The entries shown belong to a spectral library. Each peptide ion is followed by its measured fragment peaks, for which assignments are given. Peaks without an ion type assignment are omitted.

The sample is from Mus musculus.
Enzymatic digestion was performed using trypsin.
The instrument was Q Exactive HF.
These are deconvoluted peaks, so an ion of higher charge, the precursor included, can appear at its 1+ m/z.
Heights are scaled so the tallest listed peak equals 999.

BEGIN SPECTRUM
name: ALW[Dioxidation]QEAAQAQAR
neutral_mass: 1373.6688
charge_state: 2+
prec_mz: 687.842
#mz  norm. int.  label
157.134  328  a2
175.119  102  y1
185.128  131  b2
246.156  124  y2
258.109  32  int. QE
347.135  174  int. W[Dioxidation]Q
357.190  17  y3-NH3
374.215  148  y3
399.198  16  int. AQAQ
403.198  225  b3
445.252  281  y4
476.178  71  int. W[Dioxidation]QE
531.257  27  b4
556.283  33  y5-NH3
573.311  391  y5
644.347  615  y6
660.299  21  b5
698.358  22  y7-NH3
713.332  16  b6-H2O
715.385  999  y7
844.428  784  y8
955.458  88  y9-NH3
972.486  654  y9
1173.531  120  y10-NH3
1190.552  330  y10
END SPECTRUM
Estimated confidence: probable

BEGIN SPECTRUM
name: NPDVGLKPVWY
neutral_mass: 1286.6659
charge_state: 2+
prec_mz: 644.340
#mz  norm. int.  label
159.091  999  Imm-W
182.081  590  y1
184.108  81  a2
195.076  458  b2-NH3
212.103  973  b2
310.102  159  b3-NH3
327.130  138  b3
368.160  738  y2
383.207  81  int. PVW
398.202  110  a4
426.197  297  b4
466.192  115  b5-NH3
511.301  141  int. KPVW
564.280  695  y4
692.372  127  y5
862.484  431  y7
920.525  116  b9
961.553  348  y8
1076.576  76  y9
END SPECTRUM
Estimated confidence: confident

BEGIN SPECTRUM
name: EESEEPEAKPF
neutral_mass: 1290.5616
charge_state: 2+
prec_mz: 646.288
#mz  norm. int.  label
189.087  44  int. ES-CO
199.072  128  int. ES-H2O
200.139  146  int. AK
217.082  259  int. ES
227.103  172  int. EP
231.098  282  a2
241.082  157  b2-H2O
259.093  169  b2
263.139  487  y2
298.140  375  int. PEA
328.114  316  b3-H2O
344.688  131  y6++
346.125  313  b3
391.234  87  y3
426.235  508  int. PEAK
457.157  67  b4-H2O
688.368  999  y6
END SPECTRUM
Estimated confidence: confident